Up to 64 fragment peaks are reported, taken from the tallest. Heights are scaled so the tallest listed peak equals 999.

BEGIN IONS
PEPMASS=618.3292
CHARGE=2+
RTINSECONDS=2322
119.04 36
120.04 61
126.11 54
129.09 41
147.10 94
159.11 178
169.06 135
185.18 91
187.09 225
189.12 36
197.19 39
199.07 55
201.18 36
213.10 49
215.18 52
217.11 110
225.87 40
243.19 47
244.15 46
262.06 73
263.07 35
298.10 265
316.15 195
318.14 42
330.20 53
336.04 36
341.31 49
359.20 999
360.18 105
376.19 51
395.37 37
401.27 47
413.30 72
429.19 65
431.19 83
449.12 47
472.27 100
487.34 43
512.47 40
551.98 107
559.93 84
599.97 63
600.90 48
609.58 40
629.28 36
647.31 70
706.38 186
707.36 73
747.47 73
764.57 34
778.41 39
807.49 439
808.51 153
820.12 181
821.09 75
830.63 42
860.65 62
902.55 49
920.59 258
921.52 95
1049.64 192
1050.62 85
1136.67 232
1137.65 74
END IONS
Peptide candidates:
1. VSELTSFIPDK: 99%
Modifications: none
Precursor error: -0.5 ppm
Intensity explained: 68%
Order not shown by the fragments: S6-F7
Peak labels: 359.20 = y3; 807.49 = y7; 298.10 = b3-H2O; 920.59 = y8; 1136.67 = y10; 187.09 = b2; 316.15 = b3; 1049.64 = y9; 706.38 = y6; 159.11 = a2; 808.51 = y7 iso1; 169.06 = b2-H2O; 360.18 = y3 iso1; 472.27 = y4; 921.52 = y8 iso1; 147.10 = y1; 1050.62 = y9 iso1; 559.93 = y10-H2O++; 1137.65 = y10 iso1; 262.06 = y2; 707.36 = y6 iso1; 429.19 = b4; 120.04 = imm. F; 902.55 = y8-H2O; 401.27 = a4; 129.09 = y1-H2O

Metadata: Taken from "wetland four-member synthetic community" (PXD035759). The sample: organism: Ruminiclostridium cellulolyticum + Desulfovibrio vulgaris + Methanospirillum hungatei + Methanosaeta concilii; strain: H10 + Hildenborough + JF-1 + GP6; material: cells (quad-culture cell pellet); medium: modified VM medium with 10 g/L cellulose. The sample was digested using trypsin. Acquired on LTQ Orbitrap Elite with HCD. Fragments were measured at unit resolution, so match them within 0.5 m/z.